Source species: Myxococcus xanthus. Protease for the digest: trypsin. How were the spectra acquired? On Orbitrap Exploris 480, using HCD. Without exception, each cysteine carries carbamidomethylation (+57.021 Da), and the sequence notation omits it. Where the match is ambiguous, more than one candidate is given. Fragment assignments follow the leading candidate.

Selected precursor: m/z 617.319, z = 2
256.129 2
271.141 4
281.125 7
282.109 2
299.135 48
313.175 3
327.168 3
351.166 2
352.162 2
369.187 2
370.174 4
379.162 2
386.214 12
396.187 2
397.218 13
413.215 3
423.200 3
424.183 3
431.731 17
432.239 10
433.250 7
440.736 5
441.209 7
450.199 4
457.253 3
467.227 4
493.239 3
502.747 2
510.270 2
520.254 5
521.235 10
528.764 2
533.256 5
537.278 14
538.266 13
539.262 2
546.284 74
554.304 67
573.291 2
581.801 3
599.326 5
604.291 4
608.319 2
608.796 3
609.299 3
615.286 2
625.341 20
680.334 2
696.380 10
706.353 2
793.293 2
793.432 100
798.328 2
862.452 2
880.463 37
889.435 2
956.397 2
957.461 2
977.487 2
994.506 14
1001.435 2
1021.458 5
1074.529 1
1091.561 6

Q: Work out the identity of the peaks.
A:
- 386.214: y4
- 457.253: y5 +A
- 554.304: y6 +P
- 625.341: y7 +A
- 313.175: y7++
- 696.380: y8 +A
- 581.801: y13++
- 370.174: b4
- 467.227: b5 +P
- 538.266: b6 +A
- 609.299: b7 +A
- 680.334: b8 +A
- 369.187: y4-NH3
- 537.278: y6-NH3
- 573.291: y13-NH3++
- 352.162: b4-H2O
- 450.199: b5-NH3
- 520.254: b6-H2O
- 521.235: b6-NH3
- 510.270: a6
- 608.319: precursor-H2O++
- 256.129: SPA internal
- 281.125: PNS-H2O internal
- 299.135: PNS internal
- 327.168: SPAA internal
- 396.187: PNSP internal

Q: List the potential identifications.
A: APNSPAAAPAPGGR (almost certain, 98%)

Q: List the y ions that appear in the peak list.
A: y4, y5, y6, y7, y8 and y13.

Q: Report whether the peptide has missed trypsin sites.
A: The peptide contains none.

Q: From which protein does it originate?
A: Thioredoxin (BHS09_15600, A0AAE6KWU0), residues 36 to 49.